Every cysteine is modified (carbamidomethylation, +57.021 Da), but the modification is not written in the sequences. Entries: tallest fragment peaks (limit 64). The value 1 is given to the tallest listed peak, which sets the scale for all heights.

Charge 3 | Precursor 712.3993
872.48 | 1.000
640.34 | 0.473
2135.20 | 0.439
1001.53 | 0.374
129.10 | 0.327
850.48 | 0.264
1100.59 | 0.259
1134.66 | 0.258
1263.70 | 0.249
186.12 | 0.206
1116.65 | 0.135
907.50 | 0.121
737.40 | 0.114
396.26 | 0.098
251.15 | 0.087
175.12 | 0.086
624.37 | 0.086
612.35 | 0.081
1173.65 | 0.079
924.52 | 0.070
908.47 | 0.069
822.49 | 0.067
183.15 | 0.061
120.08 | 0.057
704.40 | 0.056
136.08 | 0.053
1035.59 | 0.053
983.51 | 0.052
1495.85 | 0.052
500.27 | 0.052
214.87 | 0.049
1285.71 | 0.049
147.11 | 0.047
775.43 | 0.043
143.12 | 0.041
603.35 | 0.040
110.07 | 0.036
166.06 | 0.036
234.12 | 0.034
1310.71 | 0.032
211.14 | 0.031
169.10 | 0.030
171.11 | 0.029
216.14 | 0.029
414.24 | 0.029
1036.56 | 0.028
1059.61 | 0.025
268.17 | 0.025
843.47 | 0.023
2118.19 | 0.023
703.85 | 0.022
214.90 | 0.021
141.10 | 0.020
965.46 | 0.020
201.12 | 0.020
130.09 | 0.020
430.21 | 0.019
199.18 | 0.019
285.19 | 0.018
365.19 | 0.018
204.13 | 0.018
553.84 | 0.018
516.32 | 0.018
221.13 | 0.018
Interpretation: SDRAPIPIGKVEPATSIVER (confidence 99%)
Share of listed intensity explained: 72%
Protein match: glutamate synthase (ferredoxin) (LOC100827937, I1GRK9)
Residues: 935-954
Organism: Brachypodium distachyon
Annotated peaks: y1+ +R (175.12) | y4+ +IVE (516.32) | y5+ +S (603.35) | y6+ +T (704.40) | y7+ +A (775.43) | y8+ +P (872.48) | y9+ +E (1001.53) | y10+ +V (1100.59) | y12+ +GK (1285.71) | y14+ +PI (1495.85) | b4+ (430.21) | b6+ +PI (640.34) | b7+ +P (737.40) | b8+ +I (850.48) | b9+ +G (907.50) | b10+ +K (1035.59) | b11+ +V (1134.66) | b12+ +E (1263.70) | y9-H2O+ (983.51) | b11-H2O+ (1116.65) | a6+ (612.35) | a8+ (822.49) | int(AP-CO) (141.10) | int(IG-CO) (143.12) | int(AP) (169.10) | int(IG) (171.11) | int(PI-CO) (183.15) | int(GK) (186.12) | int(SI) (201.12) | int(PI) (211.14) | int(PIG) (268.17) | int(GKV) (285.19) | int(PIGK) (396.26) | int(GKVE) (414.24) | int(PIGKVE) (624.37)

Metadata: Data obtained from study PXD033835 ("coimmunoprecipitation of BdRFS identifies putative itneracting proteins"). Species of origin: Brachypodium distachyon. Conditions of this sample: material: leaf; health: healthy; extract: co-immunoprecipitation eluate, in-gel trypsin digest. The protease used was trypsin. The instrument was Q Exactive HF. Fragment m/z values are singly charged equivalents where a charge could be assigned, and as recorded otherwise.